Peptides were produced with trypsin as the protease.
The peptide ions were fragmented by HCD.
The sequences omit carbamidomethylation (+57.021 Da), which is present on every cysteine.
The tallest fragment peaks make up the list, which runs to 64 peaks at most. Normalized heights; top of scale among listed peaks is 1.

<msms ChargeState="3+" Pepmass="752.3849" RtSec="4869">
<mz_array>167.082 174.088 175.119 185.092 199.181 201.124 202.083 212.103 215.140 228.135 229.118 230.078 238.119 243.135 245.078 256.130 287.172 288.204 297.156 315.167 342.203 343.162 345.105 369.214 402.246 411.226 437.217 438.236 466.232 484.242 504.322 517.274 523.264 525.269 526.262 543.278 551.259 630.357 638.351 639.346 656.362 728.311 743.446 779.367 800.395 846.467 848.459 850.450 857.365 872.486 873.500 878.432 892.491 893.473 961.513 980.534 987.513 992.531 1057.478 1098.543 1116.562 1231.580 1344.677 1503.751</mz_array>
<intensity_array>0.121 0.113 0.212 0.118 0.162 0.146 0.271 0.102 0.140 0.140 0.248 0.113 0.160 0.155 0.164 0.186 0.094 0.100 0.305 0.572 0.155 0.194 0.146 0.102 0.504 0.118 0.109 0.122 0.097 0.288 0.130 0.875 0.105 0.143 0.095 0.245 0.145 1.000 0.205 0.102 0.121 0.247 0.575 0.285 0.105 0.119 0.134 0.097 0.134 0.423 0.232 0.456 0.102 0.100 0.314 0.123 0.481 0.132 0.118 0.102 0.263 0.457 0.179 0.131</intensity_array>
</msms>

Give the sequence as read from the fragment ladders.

Precursor at m/z 752.3849 and 3+, hence neutral mass 2254.133 Da.

y series, reading in from the C-terminus, initial value water plus a proton (19.018):
y1 175.119: +156.101 = R
y2 288.204: +113.085 = L/I
y3 402.246: +114.042 = N
y4 517.274: +115.028 = D
y5 630.357: +113.083 = L/I
y6 743.446: +113.089 = L/I
y7 872.486: +129.040 = E
y8 987.513: +115.027 = D
y9 1116.562: +129.049 = E
y10 1231.580: +115.018 = D
y11 1344.677: +113.097 = L/I
Mass difference, last y ion to MH+: 910.46 = residues not identified by this step

Starting from a proton (1.007), the b series reads from the N-terminus:
b2 202.083: +201.076 = a mass that would fit N + S
b3 315.167: +113.084 = L/I
b5 543.278: +228.111 = a mass that would fit D + L/I, or E + V, or M + P
b6 656.362: +113.084 = L/I

Joining the ladders at b 656.362 and y 1344.677: 255.11 = residues not identified by this step

These singly charged ions give only part of the sequence: (201.076 Da)L(228.111 Da)L(255.11 Da)LDEDELLDNLR. Mass does not tell L from I, so L stands for either.

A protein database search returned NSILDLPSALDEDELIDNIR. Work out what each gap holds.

NS weighs 201.075, for the gap of 201.076.
LD weighs 228.111, for the gap of 228.111.
PSA weighs 255.122, for the gap of 255.11.
Its calculated mass is 2254.133 Da, and the precursor gives 2254.133.

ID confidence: 99%
What each peak is: 167.082 internal-PS-H2O, 174.088 a2, 175.119 y1, 185.092 internal-PS, 201.124 internal-SI, 202.083 b2, 215.140 internal-EL-CO, 228.135 internal-NI, 229.118 internal-LD, 230.078 internal-DN, 238.119 internal-PSA-H2O, 243.135 internal-EL, 245.078 internal-DE, 256.130 internal-PSA, 287.172 a3, 288.204 y2, 297.156 b3-H2O, 315.167 b3, 342.203 internal-ILD, 343.162 internal-IDN, 369.214 internal-LPSA, 402.246 y3, 411.226 b4-NH3, 484.242 internal-PSALD, 517.274 y4, 525.269 b5-H2O, 543.278 b5, 630.357 y5, 638.351 b6-H2O, 656.362 b6, 743.446 y6, 800.395 y14 2+, 872.486 y7, 893.473 b9-H2O, 987.513 y8, 1098.543 y9-H2O, 1116.562 y9, 1231.580 y10, 1344.677 y11